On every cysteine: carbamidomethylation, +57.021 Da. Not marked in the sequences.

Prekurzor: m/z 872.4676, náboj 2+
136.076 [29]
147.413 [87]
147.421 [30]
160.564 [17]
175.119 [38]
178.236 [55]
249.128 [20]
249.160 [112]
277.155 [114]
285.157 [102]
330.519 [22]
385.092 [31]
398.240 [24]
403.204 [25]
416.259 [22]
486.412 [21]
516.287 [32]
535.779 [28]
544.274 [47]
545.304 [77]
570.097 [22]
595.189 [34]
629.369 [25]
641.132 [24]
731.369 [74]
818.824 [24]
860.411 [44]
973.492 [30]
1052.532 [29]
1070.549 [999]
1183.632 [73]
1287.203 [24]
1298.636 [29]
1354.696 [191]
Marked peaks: 1070.549 y10; 1354.696 y13; 277.155 b2; 249.160 a2; 285.157 IGN internal; 545.304 y5; 731.369 y7; 1183.632 y11; 544.274 b5-17; 860.411 y8; 175.119 y1; 973.492 y9; 136.076 Imm-Y; 1052.532 y10-18; 535.779 y10(2+); 398.240 IGNL internal; 416.259 y4
Top hit: LYIGNLPIEADEAAVR [firm]
Mods: none; Elemental formula: C78H126N20O25; Precursor mass error: +0.2 ppm; Explained intensity: 80%; Backbone bonds with an ion: 10 of 15; Measured neutral mass: 1742.921 Da

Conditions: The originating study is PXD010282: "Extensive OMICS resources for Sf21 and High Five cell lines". The study's record names Spodoptera frugiperda and Trichoplusia ni. Recorded for this sample: strain: High Five; material: cells; extract: tryptic peptides, high pH reversed-phase prefractionated; method: MaxQuant Andromeda peak list, HCD FTMS. Proteins were cut into peptides with trypsin. Multiply charged fragments may be listed at their singly charged m/z, since the data were charge-deconvoluted.